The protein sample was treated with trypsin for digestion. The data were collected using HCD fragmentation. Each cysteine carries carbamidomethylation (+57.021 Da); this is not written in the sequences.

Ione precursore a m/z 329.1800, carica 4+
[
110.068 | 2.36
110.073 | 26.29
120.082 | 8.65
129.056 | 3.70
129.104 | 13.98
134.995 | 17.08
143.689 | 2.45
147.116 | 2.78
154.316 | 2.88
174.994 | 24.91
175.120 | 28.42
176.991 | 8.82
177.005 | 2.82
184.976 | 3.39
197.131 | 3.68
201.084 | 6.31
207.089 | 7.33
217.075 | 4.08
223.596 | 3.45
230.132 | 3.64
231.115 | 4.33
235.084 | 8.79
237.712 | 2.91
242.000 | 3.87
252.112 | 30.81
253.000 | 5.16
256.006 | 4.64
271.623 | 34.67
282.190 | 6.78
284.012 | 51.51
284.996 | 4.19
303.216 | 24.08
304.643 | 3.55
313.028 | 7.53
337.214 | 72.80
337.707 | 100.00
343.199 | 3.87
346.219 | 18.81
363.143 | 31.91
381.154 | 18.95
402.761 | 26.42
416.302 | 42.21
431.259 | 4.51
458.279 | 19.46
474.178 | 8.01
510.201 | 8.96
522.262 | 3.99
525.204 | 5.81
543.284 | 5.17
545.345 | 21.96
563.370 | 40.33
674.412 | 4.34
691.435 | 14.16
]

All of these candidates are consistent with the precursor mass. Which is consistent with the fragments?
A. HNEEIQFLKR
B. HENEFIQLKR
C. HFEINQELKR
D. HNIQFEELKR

A: HNEEIQFLKR. How many b and y ions does each candidate match? 11 for A, 6 for B, 4 for C and 5 for D.

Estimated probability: 90%
Ion assignments:
110.073	immonium H
120.082	immonium F
175.120	y1
235.084	b2-NH3
252.112	b2
282.190	y4 2+
303.216	y2
337.707	y5-NH3 2+
346.219	y5 2+
363.143	b3-H2O
381.154	b3
402.761	y6 2+
416.302	y3
458.279	y7-H2O 2+
510.201	b4
563.370	y4
691.435	y5